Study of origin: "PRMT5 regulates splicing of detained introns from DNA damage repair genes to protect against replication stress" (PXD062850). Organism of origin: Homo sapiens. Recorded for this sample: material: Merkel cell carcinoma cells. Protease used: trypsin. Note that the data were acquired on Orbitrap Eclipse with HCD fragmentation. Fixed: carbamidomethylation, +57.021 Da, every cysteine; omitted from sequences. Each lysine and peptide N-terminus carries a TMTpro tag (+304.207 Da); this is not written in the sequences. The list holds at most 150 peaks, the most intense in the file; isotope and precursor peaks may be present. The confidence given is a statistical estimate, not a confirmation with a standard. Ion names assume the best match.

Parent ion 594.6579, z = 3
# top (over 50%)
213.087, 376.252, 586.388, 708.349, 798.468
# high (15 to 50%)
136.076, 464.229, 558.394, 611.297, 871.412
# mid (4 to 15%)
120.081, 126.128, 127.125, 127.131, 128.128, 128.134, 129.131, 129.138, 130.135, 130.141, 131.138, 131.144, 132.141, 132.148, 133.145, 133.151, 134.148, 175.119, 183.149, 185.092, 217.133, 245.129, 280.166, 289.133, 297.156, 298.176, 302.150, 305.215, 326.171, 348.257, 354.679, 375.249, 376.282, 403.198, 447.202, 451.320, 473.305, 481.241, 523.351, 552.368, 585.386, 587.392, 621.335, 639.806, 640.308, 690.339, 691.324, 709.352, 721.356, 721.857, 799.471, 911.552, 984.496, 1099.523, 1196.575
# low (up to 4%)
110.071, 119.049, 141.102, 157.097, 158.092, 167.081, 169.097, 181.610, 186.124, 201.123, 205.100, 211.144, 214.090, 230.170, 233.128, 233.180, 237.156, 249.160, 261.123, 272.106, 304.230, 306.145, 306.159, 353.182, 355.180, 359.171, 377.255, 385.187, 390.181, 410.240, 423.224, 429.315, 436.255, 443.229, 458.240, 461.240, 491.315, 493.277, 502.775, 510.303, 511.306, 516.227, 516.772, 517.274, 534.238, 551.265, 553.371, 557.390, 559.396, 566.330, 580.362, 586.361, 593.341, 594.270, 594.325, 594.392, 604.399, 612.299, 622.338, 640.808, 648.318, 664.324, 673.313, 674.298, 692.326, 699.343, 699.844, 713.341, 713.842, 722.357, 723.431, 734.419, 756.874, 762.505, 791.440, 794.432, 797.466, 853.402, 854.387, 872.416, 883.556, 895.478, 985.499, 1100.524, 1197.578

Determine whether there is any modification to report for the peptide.
None to report.

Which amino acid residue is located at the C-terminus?
Arginine [R].

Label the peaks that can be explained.
- 175.119: y1 +R
- 306.159: y2 +M
- 464.229: y4 +GT
- 611.297: y5 +F
- 708.349: y6 +P
- 354.679: y6^2
- 871.412: y7 +Y
- 984.496: y8 +L
- 1099.523: y9 +D
- 1196.575: y10 +P
- 376.252: b1 +A
- 473.305: b2 +P
- 586.388: b3 +L
- 798.468: b5 +PD
- 911.552: b6 +L
- 158.092: y1-NH3
- 289.133: y2-NH3
- 390.181: y3-NH3
- 447.202: y4-NH3
- 690.339: y6-H2O
- 691.324: y6-NH3
- 853.402: y7-H2O
- 854.387: y7-NH3
- 348.257: a1
- 558.394: a3
- 883.556: a6
- 183.149: internal PL-CO
- 185.092: internal PD-CO
- 211.144: internal PL
- 213.087: internal PD
- 217.133: internal PF-CO
- 233.128: internal YP-CO
- 245.129: internal PF
- 261.123: internal YP
- 302.150: internal PFG
- 306.145: internal FGT
- 326.171: internal LPD
- 403.198: internal PFGT
- 423.224: internal PLPD
- 534.238: internal PFGTM
- 120.081: imm(F)
- 136.076: imm(Y)
- 305.215: whole tag
- 126.128: reporter
- 127.125: reporter
- 127.131: reporter
- 128.128: reporter
- 128.134: reporter
- 129.131: reporter
- 129.138: reporter
- 130.135: reporter
- 130.141: reporter
- 131.138: reporter
- 131.144: reporter
- 132.141: reporter
- 132.148: reporter
- 133.145: reporter
- 133.151: reporter
- 134.148: reporter
- 214.090: internal PD+i
- 355.180: y6^2+i
- 377.255: b1+i
- 559.396: a3+i
- 587.392: b3+i
- 612.299: y5+i
- 692.326: y6-NH3+i
- 709.352: y6+i
- 799.471: b5+i
- 872.416: y7+i
- 985.499: y8+i
- 1100.524: y9+i
- 1197.578: y10+i

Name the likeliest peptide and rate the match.
APLPDLYPFGTMR
Probability: 99%

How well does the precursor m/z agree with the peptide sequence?
With a calculated m/z of 594.6575, the error comes to +0.7 ppm.

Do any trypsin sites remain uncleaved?
Zero.